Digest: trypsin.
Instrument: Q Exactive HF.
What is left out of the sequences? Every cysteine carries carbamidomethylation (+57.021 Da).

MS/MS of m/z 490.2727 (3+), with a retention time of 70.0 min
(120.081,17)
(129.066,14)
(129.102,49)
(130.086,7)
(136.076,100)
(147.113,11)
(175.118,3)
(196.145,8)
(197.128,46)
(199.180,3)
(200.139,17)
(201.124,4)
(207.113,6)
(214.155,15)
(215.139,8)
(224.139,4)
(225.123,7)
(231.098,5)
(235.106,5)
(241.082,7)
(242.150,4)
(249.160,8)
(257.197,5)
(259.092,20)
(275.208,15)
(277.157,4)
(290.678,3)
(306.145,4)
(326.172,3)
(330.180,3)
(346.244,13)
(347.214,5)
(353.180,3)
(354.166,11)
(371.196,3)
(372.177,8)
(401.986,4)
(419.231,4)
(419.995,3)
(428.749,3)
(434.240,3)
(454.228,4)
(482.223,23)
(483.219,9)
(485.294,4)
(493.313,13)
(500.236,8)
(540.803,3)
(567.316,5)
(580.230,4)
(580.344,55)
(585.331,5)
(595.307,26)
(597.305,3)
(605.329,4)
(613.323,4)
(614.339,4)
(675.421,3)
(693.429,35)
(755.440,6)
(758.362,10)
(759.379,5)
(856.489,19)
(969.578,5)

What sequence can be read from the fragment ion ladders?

The neutral mass of the precursor (m/z 490.2727, 3+) is 1467.796 Da.

The y ions, taken from the C-terminus, build up from water plus a proton (19.018):
y1 147.113: +128.095 = K
y2 275.208: +128.095 = K
y3 346.244: +71.036 = A
y4 493.313: +147.069 = F
y5 580.344: +87.031 = S
y6 693.429: +113.085 = L/I
y7 856.489: +163.060 = Y
y8 969.578: +113.089 = L/I
From the last y ion up to MH+: 499.23 = a gap, not read here

Beginning at a proton (1.007), read the b ions from the N-terminus:
b2 242.150: +241.143 = a gap that fits L/I + Q (order open)
b3 371.196: +129.046 = E
b4 500.236: +129.040 = E
b5 613.323: +113.087 = L/I

The steps fix {241.143}EELYLSFAKK, where a mass stands for residues that they leave open. Read L as L or I.

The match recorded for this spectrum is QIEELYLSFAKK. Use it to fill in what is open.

Gap 241.143 -> QI (241.143)
The peptide's calculated mass is 1467.797 Da.

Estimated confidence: 99%
Fragment assignments:
120.081,imm. F
129.102,y1-H2O
130.086,y1-NH3
136.076,imm. Y
147.113,y1
200.139,internal AK
201.124,internal LS
207.113,internal SF-CO
214.155,a2
224.139,b2-H2O
225.123,b2-NH3
231.098,internal EE-CO
235.106,internal SF
241.082,internal EE-H2O
242.150,b2
249.160,internal LY-CO
257.197,y2-H2O
259.092,internal EE
275.208,y2
277.157,internal LY
290.678,y5++
306.145,internal SFA
346.244,y3
347.214,y6++
353.180,b3-H2O
354.166,b3-NH3
371.196,b3
372.177,internal IEE
419.231,internal LSFA
428.749,y7++
434.240,internal SFAK
482.223,b4-H2O
485.294,y8++
493.313,y4
500.236,b4
540.803,y9-H2O++
580.344,y5
595.307,b5-H2O
605.329,y10-H2O++
613.323,b5
614.339,y10++
675.421,y6-H2O
693.429,y6
758.362,b6-H2O
856.489,y7
969.578,y8